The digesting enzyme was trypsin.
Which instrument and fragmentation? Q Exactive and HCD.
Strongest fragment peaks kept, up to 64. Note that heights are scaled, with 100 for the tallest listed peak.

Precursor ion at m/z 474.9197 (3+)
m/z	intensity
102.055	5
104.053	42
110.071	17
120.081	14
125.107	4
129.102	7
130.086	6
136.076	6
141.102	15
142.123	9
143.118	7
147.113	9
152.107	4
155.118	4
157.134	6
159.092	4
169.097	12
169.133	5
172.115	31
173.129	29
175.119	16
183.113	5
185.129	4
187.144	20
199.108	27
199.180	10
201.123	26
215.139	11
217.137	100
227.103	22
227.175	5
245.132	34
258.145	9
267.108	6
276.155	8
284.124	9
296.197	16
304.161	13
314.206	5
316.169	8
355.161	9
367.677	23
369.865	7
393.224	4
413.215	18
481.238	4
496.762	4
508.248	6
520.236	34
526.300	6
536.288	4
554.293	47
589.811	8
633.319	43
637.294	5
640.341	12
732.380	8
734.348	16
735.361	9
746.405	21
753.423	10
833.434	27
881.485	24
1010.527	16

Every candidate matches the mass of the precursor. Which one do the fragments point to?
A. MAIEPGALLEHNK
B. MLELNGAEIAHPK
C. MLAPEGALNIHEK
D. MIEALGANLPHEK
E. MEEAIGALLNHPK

The peptide is MLAPEGALNIHEK (C).

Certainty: high
Peak labels: [(147.113, "y1"), (276.155, "y2"), (526.300, "y4"), (640.341, "y5"), (753.423, "y6"), (881.485, "y8"), (554.293, "y10++"), (369.865, "y10+++"), (589.811, "y11++"), (245.132, "b2"), (316.169, "b3"), (1010.527, "b10"), (129.102, "y1-H2O"), (130.086, "y1-NH3"), (258.145, "y2-H2O"), (496.762, "y9-H2O++"), (217.137, "a2"), (284.124, "int. PEG"), (355.161, "int. APEG"), (102.055, "imm(E)"), (104.053, "imm(M)"), (110.071, "imm(H)")]
Probably mixed in: LSILSEER (2+, m/z 473.77): y1 175.119, b2 201.123, y2 304.161, b3 314.206, y4 520.236, y5 633.319, y6 746.405, y7 833.434